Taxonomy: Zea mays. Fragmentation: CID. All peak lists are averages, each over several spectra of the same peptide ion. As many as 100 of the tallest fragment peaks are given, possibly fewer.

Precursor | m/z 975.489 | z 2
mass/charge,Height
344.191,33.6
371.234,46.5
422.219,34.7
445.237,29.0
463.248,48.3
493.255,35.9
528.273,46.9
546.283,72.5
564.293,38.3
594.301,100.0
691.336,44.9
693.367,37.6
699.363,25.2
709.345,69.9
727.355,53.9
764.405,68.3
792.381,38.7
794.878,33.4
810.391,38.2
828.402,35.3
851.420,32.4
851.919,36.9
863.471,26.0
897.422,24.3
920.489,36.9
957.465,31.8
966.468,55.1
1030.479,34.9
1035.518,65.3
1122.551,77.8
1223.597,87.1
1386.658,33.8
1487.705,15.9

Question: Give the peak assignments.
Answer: y4 (422.219) | y5 (493.255) | y6 (594.301) | y7 (693.367) | y8 (764.405) | y9 (863.471) | y10 (920.489) | y11 (1035.518) | y12 (1122.551) | y13 (1223.597) | y14 (1386.658) | y15 (1487.705) | y16^2+ (794.878) | y17^2+ (851.420) | b4 (463.248) | b5 (564.293) | b6 (727.355) | b7 (828.402) | b3-H2O (344.191) | b4-H2O (445.237) | b5-H2O (546.283) | b6-H2O (709.345) | b7-H2O (810.391) | b8-H2O (897.422) | a6 (699.363) | prec-H2O^2+ (966.468) | y17^2+ isotope (851.919)

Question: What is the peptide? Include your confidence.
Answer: FTLTTYTSN[+0.9840]GVAVTASSTK
Assignment confidence: 99%

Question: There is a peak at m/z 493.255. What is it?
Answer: The identity of the m/z 493.255 peak is y5: the last 5 residues (ASSTK), charge 1+.

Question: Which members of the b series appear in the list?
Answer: b4, b5, b6 and b7.

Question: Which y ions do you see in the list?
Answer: y4, y5, y6, y7, y8, y9, y10, y11, y12, y13, y14, y15, y16 and y17.